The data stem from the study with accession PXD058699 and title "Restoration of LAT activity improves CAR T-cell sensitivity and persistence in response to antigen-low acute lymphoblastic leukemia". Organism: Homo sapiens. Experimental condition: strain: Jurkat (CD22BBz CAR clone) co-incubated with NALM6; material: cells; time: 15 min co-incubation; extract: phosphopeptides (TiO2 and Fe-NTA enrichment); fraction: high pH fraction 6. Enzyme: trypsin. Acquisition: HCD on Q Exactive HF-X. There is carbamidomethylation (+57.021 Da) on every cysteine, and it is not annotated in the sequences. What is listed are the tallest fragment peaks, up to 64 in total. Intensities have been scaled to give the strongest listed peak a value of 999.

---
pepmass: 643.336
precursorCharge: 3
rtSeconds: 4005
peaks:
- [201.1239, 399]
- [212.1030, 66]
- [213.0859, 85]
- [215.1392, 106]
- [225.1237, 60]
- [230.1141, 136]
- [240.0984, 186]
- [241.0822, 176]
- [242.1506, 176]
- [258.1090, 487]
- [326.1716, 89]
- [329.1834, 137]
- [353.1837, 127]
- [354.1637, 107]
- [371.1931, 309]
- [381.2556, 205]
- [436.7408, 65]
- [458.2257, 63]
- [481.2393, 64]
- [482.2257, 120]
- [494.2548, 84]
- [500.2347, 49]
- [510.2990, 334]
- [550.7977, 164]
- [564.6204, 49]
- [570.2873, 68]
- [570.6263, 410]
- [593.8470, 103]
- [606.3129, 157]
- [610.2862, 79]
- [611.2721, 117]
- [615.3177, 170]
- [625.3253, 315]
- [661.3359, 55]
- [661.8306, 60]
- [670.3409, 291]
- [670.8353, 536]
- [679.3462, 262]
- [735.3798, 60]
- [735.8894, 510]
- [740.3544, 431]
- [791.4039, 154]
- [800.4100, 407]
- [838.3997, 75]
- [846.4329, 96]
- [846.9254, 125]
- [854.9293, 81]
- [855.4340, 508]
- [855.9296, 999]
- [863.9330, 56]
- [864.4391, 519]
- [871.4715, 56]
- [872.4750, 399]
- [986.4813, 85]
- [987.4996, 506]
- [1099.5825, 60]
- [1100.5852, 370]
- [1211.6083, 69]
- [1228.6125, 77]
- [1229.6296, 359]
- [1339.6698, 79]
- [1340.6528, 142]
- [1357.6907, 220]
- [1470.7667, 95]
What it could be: {"SIQEIQELDK[Label:2H(4)]DDESLR[Label:13C(6)]": 0.99}
PTMs: a SILAC label on K10 and a heavy SILAC label on R16
Theoretical neutral mass: 1926.9780 Da
Explained intensity: 76%
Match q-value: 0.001
Stretches of unproven order: S1-I2, S14-R16
Ion assignments:
201.1239 → b2
230.1141 → int. QE-CO
240.0984 → int. QE-H2O
242.1506 → int. IQ
258.1090 → int. QE
329.1834 → b3
353.1837 → int. IQE-H2O
371.1931 → int. IQE
381.2556 → y3
436.7408 → y7^2+
458.2257 → b4
494.2548 → y8^2+
500.2347 → int. EIQE
510.2990 → y4
550.7977 → y9^2+
606.3129 → y10-H2O^2+
615.3177 → y10^2+
625.3253 → y5
670.3409 → y11-H2O^2+
670.8353 → y11-NH3^2+
679.3462 → y11^2+
735.8894 → y12^2+
740.3544 → y6
791.4039 → y13-H2O^2+
800.4100 → y13^2+
855.9296 → y14-NH3^2+
864.4391 → y14^2+
872.4750 → y7
987.4996 → y8
1100.5852 → y9
1211.6083 → y10-H2O
1229.6296 → y10
1339.6698 → y11-H2O
1340.6528 → y11-NH3
1357.6907 → y11
1470.7667 → y12